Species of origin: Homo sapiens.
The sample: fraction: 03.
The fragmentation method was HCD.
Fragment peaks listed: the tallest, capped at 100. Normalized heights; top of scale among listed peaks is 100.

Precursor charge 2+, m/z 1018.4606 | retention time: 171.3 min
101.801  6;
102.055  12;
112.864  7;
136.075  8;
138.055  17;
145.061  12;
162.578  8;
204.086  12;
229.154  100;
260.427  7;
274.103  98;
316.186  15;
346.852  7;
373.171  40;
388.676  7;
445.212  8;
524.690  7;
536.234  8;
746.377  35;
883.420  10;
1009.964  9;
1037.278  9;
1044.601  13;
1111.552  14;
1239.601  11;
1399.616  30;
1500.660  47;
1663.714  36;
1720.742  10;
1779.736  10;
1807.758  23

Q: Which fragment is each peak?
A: E immonium (102.055); Y immonium (136.075); b2 (145.061); y2 (229.154); b3 (274.103); y3 (316.186); b4 (373.171); y4-H2O (445.212); b5 (536.234); y7 (746.377); y8 (883.420); parent-NH3++ (1009.964); y10 (1111.552); y11 (1239.601); y12 (1399.616); y13 (1500.660); y14 (1663.714); b15 (1720.742); b16 (1807.758)

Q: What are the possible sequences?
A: {"SGEVYTC[Carbamidomethyl]QVEHPSVM[Oxidation]SPL": "99%"}

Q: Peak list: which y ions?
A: y2, y3, y7, y8, y10, y11, y12, y13 and y14.

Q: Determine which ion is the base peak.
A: Identity of m/z 229.154: y2 - the last 2 residues (PL), charge 1+.

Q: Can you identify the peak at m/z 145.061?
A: Assignment for m/z 145.061: b2, i.e. the first 2 residues (SG), charge 1+.